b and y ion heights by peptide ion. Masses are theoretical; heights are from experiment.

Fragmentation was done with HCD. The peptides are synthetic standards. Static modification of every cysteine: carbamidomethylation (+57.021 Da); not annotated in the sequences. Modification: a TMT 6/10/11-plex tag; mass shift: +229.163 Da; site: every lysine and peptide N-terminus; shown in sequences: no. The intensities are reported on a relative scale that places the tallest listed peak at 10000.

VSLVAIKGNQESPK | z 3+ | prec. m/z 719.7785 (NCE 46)
m/z 416.2707 | relInt 10000 | id b2 / m/z 473.3285 | relInt 9902 | id y2 / m/z 529.3547 | relInt 7402 | id b3 / m/z 329.2386 | relInt 7202 | id b1 / m/z 628.4232 | relInt 5601 | id b4 /
m/z 699.4603 | relInt 5601 | id b5 / m/z 376.2757 | relInt 4600 | id y1 / m/z 560.3605 | relInt 3101 | id y3 / m/z 812.5443 | relInt 1400 | id b6 / m/z 988.5261 | relInt 1000 | id y7 /
m/z 689.4031 | relInt 800 | id y4 / m/z 670.9370 | relInt 600 | id b9^2 / m/z 585.4047 | relInt 500 | id b7^2 / m/z 799.4875 | relInt 400 | id b11^2 / m/z 817.4617 | relInt 400 | id y5 /
m/z 673.3956 | relInt 300 | id y8^2 / m/z 734.9662 | relInt 300 | id b10^2 / m/z 765.4562 | relInt 300 | id y10^2 / m/z 237.1679 | relInt 200 | id y2^2 / m/z 613.9155 | relInt 200 | id b8^2 /
m/z 814.9904 | relInt 200 | id y11^2 / m/z 931.5046 | relInt 200 | id y6 / m/z 729.9377 | relInt 100 | id y9^2 / m/z 843.0035 | relInt 100 | id b12^2

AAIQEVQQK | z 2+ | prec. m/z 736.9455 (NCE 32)
m/z 372.2444 | relInt 10000 | id b2 / m/z 376.2757 | relInt 10000 | id y1 / m/z 485.3285 | relInt 10000 | id b3 / m/z 301.2073 | relInt 9443 | id b1 / m/z 742.4297 | relInt 9443 | id b5 /
m/z 632.3929 | relInt 8887 | id y3 / m/z 731.4613 | relInt 7778 | id y4 / m/z 988.5625 | relInt 7778 | id y6 / m/z 504.3343 | relInt 7222 | id y2 / m/z 613.3871 | relInt 6113 | id b4 /
m/z 841.4981 | relInt 6113 | id b6 / m/z 860.5039 | relInt 5000 | id y5 / m/z 1172.6836 | relInt 4443 | id y8 / m/z 969.5566 | relInt 3889 | id b7 / m/z 1101.6465 | relInt 3333 | id y7 /
m/z 1097.6152 | relInt 1666 | id b8

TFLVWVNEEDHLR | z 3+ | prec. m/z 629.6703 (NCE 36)
m/z 690.4388 | relInt 10000 | id b4 / m/z 591.3704 | relInt 6802 | id b3 / m/z 912.4170 | relInt 4900 | id y7 / m/z 425.2619 | relInt 2800 | id y3 / m/z 478.2863 | relInt 2700 | id b2 /
m/z 876.5181 | relInt 2300 | id b5 / m/z 1011.4854 | relInt 2000 | id y8 / m/z 798.3741 | relInt 1500 | id y6 / m/z 669.3315 | relInt 1300 | id y5 / m/z 175.1190 | relInt 1100 | id y1 /
m/z 1197.5647 | relInt 900 | id y9 / m/z 540.2889 | relInt 800 | id y4 / m/z 331.2179 | relInt 500 | id b1 / m/z 288.2030 | relInt 400 | id y2 / m/z 456.7121 | relInt 300 | id y7^2 /
m/z 975.5865 | relInt 300 | id b6 / m/z 213.1346 | relInt 200 | id y3^2 / m/z 506.2463 | relInt 200 | id y8^2

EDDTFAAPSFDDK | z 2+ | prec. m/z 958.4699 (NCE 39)
m/z 376.2757 | relInt 10000 | id y1 / m/z 589.2667 | relInt 8301 | id b3 / m/z 908.4199 | relInt 5298 | id b6 / m/z 937.4828 | relInt 5000 | id y6 / m/z 491.3027 | relInt 4900 | id y2 /
m/z 474.2397 | relInt 3899 | id b2 / m/z 837.3828 | relInt 3899 | id b5 / m/z 979.4570 | relInt 3101 | id b7 / m/z 690.3144 | relInt 2900 | id b4 / m/z 359.2128 | relInt 2000 | id b1 /
m/z 1008.5200 | relInt 1300 | id y7 / m/z 606.3297 | relInt 1100 | id y3 / m/z 753.3980 | relInt 800 | id y4 / m/z 1079.5570 | relInt 700 | id y8 / m/z 840.4301 | relInt 600 | id y5 /
m/z 1327.6731 | relInt 500 | id y10 / m/z 1226.6255 | relInt 400 | id y9 / m/z 779.3671 | relInt 300 | id y12^2 / m/z 1540.6641 | relInt 200 | id b12 / m/z 1163.5417 | relInt 100 | id b9 /
m/z 1442.7001 | relInt 100 | id y11

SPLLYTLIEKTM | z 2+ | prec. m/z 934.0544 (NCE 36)
m/z 317.2022 | relInt 10000 | id b1 / m/z 640.4232 | relInt 4814 | id b4 / m/z 527.3391 | relInt 4260 | id b3 / m/z 737.4065 | relInt 4260 | id y4 / m/z 608.3639 | relInt 3704 | id y3 /
m/z 850.4905 | relInt 3147 | id y5 / m/z 1064.6223 | relInt 3147 | id y7 / m/z 809.0050 | relInt 2964 | id b10^2 / m/z 803.4865 | relInt 2778 | id b5 / m/z 1227.6857 | relInt 2778 | id y8 /
m/z 904.5341 | relInt 2037 | id b6 / m/z 859.5289 | relInt 1666 | id b11^2 / m/z 963.5746 | relInt 1666 | id y6 / m/z 1017.6182 | relInt 1666 | id b7 / m/z 1130.7023 | relInt 1296 | id b8 /
m/z 1259.7449 | relInt 1296 | id b9 / m/z 1550.9065 | relInt 1111 | id y11 / m/z 1340.7697 | relInt 926 | id y9

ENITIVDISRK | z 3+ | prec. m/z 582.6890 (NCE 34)
m/z 366.7501 | relInt 10000 | id y4^2 / m/z 687.3875 | relInt 2000 | id b4 / m/z 1014.5669 | relInt 2000 | id b7 / m/z 376.2757 | relInt 1801 | id y1 / m/z 586.3398 | relInt 1400 | id b3 /
m/z 800.4716 | relInt 1300 | id b5 / m/z 473.2557 | relInt 1200 | id b2 / m/z 359.2128 | relInt 900 | id b1 / m/z 694.4271 | relInt 800 | id y10^2 / m/z 580.8636 | relInt 600 | id y8^2 /
m/z 424.2636 | relInt 400 | id y5^2 / m/z 637.4057 | relInt 300 | id y9^2 / m/z 685.8957 | relInt 300 | id b10^2 / m/z 899.5400 | relInt 300 | id b6 / m/z 946.5883 | relInt 300 | id y6 /
m/z 310.2081 | relInt 200 | id y3^2 / m/z 530.3398 | relInt 200 | id y7^2 / m/z 619.4089 | relInt 200 | id y3 / m/z 732.4929 | relInt 200 | id y4 / m/z 847.5199 | relInt 200 | id y5 /
m/z 1160.7201 | relInt 200 | id y8 / m/z 266.6920 | relInt 100 | id y2^2 / m/z 1059.6724 | relInt 100 | id y7